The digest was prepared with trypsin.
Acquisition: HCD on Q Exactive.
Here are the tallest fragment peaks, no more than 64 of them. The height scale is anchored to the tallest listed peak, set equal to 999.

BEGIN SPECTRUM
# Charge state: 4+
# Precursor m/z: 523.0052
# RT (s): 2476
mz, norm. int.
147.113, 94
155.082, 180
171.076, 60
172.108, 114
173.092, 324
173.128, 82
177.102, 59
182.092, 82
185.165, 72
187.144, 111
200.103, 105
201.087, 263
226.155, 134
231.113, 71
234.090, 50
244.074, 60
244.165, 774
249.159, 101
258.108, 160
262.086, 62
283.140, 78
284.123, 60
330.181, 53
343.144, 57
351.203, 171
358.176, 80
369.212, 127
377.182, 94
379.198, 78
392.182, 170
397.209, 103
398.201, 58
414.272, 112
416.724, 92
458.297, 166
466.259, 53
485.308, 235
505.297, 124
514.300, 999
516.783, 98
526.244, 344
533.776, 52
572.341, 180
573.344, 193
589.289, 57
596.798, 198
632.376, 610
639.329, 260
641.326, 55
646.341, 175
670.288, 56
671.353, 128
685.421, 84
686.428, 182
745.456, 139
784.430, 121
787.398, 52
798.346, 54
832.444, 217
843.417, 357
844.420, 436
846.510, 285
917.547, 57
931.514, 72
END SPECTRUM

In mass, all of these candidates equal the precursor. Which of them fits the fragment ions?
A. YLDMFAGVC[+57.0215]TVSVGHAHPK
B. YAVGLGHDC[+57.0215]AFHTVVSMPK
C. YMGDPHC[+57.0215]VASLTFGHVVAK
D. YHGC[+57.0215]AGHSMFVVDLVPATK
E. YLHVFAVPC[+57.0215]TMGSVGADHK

Selected: A, YLDMFAGVC[+57.0215]TVSVGHAHPK. Count of matched b and y ions: 13 for A, 2 for B, 1 for C, 1 for D and 3 for E.

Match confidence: almost certain, 99%
Marked peaks:
y1 147.113
y2 244.165
y6 646.341
y8 832.444
y8²⁺ 416.724
y9 931.514
y9²⁺ 466.259
y10²⁺ 516.783
y11²⁺ 596.798
y11³⁺ 398.201
b3 392.182
b5 670.288
b7 798.346
y2-H2O 226.155
a2 249.159
Likely interfering peptide: QATIFAGLPK, 2+, precursor 523.31. Ions: b2 200.103, y4 414.272, y5 485.308, y6 632.376, y7 745.456, y8 846.510, y9 917.547